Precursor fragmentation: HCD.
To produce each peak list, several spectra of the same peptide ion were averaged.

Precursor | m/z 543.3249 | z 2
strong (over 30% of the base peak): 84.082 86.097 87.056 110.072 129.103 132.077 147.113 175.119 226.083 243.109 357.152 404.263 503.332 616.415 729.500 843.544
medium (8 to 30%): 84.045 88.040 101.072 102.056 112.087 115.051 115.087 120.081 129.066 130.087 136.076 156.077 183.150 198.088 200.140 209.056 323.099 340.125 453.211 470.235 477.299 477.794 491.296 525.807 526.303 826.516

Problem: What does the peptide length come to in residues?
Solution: Residue count: 9.

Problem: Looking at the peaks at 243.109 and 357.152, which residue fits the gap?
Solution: The difference is 114.043, which corresponds to asparagine (N), residue mass 114.043.

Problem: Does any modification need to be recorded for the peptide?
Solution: No reportable modification.

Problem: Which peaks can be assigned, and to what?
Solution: 84.045: Q-NH3 immonium, 84.082: K-NH3 immonium, 86.097: L/I immonium, 87.056: a1, 101.072: Q immonium, 112.087: R-NH3 immonium, 175.119: y1, 226.083: b2-NH3, 243.109: b2, 340.125: b3-NH3, 357.152: b3, 404.263: y3, 453.211: b4-NH3, 470.235: b4, 477.299: y8-H2O 2+, 477.794: y8-NH3 2+, 503.332: y4, 616.415: y5, 729.500: y6, 826.516: y7-NH3, 843.544: y7

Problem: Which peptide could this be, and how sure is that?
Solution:
1. NQNLLVTKR, 0.99

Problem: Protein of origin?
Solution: Ribonucleoside-diphosphate reductase 1 subunit alpha (nrdA, P00452), residues 2 to 10.